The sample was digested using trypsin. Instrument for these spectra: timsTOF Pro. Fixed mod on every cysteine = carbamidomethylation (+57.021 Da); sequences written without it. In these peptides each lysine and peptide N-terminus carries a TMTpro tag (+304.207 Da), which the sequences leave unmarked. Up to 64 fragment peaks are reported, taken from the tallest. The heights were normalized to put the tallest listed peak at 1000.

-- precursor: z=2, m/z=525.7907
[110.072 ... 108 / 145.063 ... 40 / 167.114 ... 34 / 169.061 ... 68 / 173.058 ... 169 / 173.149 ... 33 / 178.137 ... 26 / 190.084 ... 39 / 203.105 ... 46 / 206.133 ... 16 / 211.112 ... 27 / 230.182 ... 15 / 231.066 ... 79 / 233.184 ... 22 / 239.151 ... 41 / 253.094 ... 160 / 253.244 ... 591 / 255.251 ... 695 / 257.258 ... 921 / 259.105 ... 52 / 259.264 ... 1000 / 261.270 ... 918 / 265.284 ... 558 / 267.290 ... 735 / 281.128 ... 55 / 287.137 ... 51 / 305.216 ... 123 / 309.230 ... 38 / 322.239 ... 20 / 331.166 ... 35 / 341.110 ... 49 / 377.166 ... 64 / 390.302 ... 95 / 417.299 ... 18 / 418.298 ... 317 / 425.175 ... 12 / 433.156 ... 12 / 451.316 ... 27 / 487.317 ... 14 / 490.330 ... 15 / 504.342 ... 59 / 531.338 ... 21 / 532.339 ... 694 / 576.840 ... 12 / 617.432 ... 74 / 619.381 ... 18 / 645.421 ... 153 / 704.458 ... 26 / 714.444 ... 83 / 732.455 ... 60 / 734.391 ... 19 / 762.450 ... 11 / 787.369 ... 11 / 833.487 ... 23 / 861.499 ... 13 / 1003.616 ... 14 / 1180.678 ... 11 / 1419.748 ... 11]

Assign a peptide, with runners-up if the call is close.
INISEGN
Match confidence: good, 90%
Could also be: nothing close

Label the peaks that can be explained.
190.084: y2, 418.298: b1, 532.339: b2, 645.421: b3, 732.455: b4, 861.499: b5, 173.058: y2-NH3, 714.444: b4-H2O, 390.302: a1, 504.342: a2, 617.432: a3, 704.458: a4, 305.216: cleaved tag

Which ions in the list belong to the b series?
b1, b2, b3, b4 and b5.

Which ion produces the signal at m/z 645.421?
Ion b3 is the peak at m/z 645.421: the first 3 residues (INI), charge 1+.

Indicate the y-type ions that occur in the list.
y2.